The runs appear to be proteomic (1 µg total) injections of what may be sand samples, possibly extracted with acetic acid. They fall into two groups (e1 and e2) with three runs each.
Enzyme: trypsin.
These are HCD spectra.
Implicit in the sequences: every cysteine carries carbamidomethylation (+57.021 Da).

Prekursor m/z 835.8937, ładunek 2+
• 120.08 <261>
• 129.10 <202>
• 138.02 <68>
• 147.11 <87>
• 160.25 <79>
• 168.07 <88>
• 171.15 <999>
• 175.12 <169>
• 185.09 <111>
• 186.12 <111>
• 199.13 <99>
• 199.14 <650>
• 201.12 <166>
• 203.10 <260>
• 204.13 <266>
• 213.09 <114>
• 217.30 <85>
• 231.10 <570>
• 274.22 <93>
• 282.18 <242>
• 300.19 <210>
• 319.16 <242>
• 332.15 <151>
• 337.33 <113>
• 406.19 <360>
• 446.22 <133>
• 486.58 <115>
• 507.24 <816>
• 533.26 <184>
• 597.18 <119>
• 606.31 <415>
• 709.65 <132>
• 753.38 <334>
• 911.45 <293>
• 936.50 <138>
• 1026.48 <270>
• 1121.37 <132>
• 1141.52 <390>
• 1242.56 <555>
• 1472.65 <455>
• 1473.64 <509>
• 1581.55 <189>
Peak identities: 120.08 imm F | 129.10 y1-H2O | 147.11 y1 | 171.15 a2 | 186.12 y2-H2O | 199.14 b2 | 201.12 VT internal | 203.10 TE-CO internal | 204.13 y2 | 213.09 TE-H2O internal | 231.10 TE internal | 282.18 b3-H2O | 300.19 b3 | 319.16 y3 | 332.15 TET internal | 406.19 y4 | 507.24 y5 | 606.31 y6 | 753.38 y7 | 911.45 y9 | 1026.48 y10 | 1141.52 y11 | 1242.56 y12 | 1472.65 y14
ID: VVTETDDGTFVTSDGK (0.99)
Mods: none; Precursor mass error: +2.7 ppm; Intensity explained: 77%; Bond coverage: 13 of 15; Measured neutral mass: 1669.773 Da; Order not shown by the fragments: G8-T9